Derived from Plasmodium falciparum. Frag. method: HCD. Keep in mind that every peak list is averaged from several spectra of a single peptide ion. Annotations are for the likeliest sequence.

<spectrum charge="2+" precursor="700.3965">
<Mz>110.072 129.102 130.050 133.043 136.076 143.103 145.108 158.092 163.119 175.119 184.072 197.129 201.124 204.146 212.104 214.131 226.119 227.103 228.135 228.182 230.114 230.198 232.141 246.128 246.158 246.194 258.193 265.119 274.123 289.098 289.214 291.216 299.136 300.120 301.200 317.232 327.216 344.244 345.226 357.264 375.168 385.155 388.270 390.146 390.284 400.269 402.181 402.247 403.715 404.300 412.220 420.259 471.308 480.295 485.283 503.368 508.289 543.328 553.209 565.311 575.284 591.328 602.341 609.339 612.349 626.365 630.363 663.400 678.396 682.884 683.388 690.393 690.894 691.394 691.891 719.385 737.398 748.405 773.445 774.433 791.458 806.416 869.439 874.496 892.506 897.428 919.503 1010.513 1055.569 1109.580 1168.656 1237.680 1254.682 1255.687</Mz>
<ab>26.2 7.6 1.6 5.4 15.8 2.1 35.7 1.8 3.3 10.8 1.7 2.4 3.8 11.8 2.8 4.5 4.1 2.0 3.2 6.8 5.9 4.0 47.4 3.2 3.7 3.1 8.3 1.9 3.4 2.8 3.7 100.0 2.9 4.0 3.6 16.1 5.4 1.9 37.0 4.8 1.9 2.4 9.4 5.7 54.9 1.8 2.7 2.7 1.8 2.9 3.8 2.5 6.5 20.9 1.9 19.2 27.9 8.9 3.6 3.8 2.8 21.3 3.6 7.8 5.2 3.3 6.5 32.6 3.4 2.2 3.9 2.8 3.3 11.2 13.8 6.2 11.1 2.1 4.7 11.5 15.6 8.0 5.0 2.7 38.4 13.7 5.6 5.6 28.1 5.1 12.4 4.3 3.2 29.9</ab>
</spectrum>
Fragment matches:
291.216,y1
390.284,y2
232.141,b1
892.506,y6
345.226,b2
145.108,tag ion
663.400,y4
1055.569,y7
508.289,b3
591.328,b4-H2O
480.295,a3
503.368,y3
317.232,a2
136.076,Imm-Y
791.458,y5
691.891,parent-NH3++
897.428,b6
1168.656,y8
204.146,a1
774.433,y5-NH3
691.394,parent-H2O++
737.398,b5
609.339,b4
719.385,b5-H2O
230.114,internal TQ
390.146,internal TQC(cam)
1010.513,b7
327.216,b2-H2O
133.043,Imm-C(cam)
1109.580,b8
869.439,a6
553.209,internal YTQC(cam)
274.123,internal C(cam)I
246.128,internal C(cam)I-CO
289.098,internal QC(cam)
212.104,internal TQ-H2O
874.496,y6-H2O
402.181,internal QC(cam)I
265.119,internal YT
Likeliest peptide: (itraq4)-SIYTQC(cam)IVK(itraq4) [99%]
Share of listed intensity explained: 72% | Bond coverage: 8 of 8 | Stretches of unproven order: none